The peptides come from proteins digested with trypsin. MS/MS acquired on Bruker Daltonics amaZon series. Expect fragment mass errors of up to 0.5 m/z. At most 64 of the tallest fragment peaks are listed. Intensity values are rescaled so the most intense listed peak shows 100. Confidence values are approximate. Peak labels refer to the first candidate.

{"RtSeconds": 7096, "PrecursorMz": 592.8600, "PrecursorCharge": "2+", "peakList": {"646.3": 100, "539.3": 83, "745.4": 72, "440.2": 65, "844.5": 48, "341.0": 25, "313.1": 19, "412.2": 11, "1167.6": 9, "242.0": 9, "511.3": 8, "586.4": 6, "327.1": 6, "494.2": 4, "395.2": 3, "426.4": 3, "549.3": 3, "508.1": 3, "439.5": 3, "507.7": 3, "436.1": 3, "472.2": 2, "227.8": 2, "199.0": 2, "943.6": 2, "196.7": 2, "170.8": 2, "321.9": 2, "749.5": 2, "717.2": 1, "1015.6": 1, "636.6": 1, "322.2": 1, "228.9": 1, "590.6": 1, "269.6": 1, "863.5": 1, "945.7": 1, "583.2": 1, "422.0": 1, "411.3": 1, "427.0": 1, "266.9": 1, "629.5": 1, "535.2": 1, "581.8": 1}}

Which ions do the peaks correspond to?
436.1: y3 +NFR
549.3: y4 +L
646.3: y5 +P
745.4: y6 +V
844.5: y7 +V
508.1: y9++ +AV
242.0: b3 +LGA
341.0: b4 +V
440.2: b5 +V
539.3: b6 +V
313.1: a4
412.2: a5
511.3: a6

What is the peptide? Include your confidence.
1. LGAVVVPLNFR	99%